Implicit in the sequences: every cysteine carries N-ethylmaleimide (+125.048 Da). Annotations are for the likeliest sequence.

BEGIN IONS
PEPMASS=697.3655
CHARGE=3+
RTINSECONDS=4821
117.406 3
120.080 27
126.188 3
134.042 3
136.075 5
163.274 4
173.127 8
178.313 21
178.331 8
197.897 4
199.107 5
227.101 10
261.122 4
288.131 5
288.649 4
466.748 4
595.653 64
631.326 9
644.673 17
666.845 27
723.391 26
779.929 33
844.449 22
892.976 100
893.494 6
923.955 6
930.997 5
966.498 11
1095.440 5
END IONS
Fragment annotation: y8++ (466.748), y11++ (631.326), y12++ (666.845), y13++ (723.391), y14++ (779.929), y15++ (844.449), y16++ (892.976), y16+++ (595.653), y17+++ (644.673), b3-H2O (288.131), internal PE-CO (199.107), internal PE (227.101), immonium F (120.080)
Sequence: ASFPEIIATLDTNRGDLTR
Confidence in the match: high
Monoisotopic mass: 2089.0804 Da
Error: -2.7 ppm
Matched intensity: 78%
Bonds covered: 8 of 18
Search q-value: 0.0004
Observed mass: 2089.075 Da

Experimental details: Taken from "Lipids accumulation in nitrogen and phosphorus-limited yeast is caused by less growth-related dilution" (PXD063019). Organisms in this study: Yarrowia lipolytica and Rhodotorula toruloides. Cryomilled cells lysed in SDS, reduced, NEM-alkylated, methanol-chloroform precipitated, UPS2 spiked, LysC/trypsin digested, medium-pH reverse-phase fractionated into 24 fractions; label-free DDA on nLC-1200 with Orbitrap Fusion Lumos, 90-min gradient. Recorded for this sample: strain: IFO0880; material: cells; method: label-free data-dependent acquisition, Orbitrap Fusion Lumos. The peptides come from proteins digested with trypsin. Spectra were acquired by HCD fragmentation.